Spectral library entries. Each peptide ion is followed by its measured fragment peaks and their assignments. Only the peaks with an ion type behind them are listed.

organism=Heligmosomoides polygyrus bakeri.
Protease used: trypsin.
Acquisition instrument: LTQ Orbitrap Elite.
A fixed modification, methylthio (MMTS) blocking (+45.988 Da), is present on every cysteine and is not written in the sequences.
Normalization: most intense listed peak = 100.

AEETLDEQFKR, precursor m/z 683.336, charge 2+
102.054 [9] (immonium E);
173.092 [59] (a2);
175.117 [29] (y1);
201.087 [97] (b2);
213.086 [7] (int(ET-18));
231.097 [9] (int(ET));
259.094 [6] (int(EE));
303.214 [9] (y2);
330.132 [34] (b3);
413.167 [18] (b4-18);
431.177 [26] (b4);
450.283 [13] (y3);
468.250 [17] (y7(2+));
518.776 [43] (y8(2+));
526.251 [9] (b5-18);
574.291 [43] (y9-18(2+));
578.338 [18] (y4);
583.296 [65] (y9(2+));
638.813 [20] (y10-18(2+));
647.817 [29] (y10(2+));
659.289 [6] (b6);
674.330 [44] (parent-18(2+));
707.383 [41] (y5);
822.410 [100] (y6);
935.494 [65] (y7);
1036.541 [68] (y8);
1147.566 [12] (y9-18);
1165.582 [55] (y9)
Confidence: secure, 99%